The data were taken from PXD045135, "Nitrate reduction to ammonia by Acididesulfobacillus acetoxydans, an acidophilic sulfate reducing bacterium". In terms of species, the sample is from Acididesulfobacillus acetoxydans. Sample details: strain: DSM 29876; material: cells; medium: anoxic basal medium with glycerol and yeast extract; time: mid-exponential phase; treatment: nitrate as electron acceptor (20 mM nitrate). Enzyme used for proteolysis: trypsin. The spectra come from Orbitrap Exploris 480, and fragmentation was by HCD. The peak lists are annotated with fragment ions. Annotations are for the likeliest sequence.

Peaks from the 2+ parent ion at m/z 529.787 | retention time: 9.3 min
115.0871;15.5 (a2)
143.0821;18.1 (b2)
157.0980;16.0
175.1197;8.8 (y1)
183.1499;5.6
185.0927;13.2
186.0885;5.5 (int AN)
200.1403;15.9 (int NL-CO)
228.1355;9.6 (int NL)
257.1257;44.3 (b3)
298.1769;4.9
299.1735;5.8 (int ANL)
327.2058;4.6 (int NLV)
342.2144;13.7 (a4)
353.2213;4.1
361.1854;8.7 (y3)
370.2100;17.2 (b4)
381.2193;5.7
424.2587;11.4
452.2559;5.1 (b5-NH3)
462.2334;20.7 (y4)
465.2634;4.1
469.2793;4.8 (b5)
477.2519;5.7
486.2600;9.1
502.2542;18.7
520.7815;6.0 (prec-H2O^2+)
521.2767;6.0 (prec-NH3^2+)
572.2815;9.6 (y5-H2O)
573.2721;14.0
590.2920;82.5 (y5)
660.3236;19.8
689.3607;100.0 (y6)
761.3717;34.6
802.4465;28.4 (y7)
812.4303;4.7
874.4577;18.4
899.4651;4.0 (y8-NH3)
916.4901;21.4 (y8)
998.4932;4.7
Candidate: AANLVQTGER (confidence 99%)
Modifications: none | Monoisotopic mass: 1057.5516 Da | Matched intensity: 70% | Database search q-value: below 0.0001 | From protein: UPF0210 protein DEACI_1811 (DEACI_1811, A0A8S0W2Z5) | Taxon: Acididesulfobacillus acetoxydans | Residues the ladder does not order: G8-E9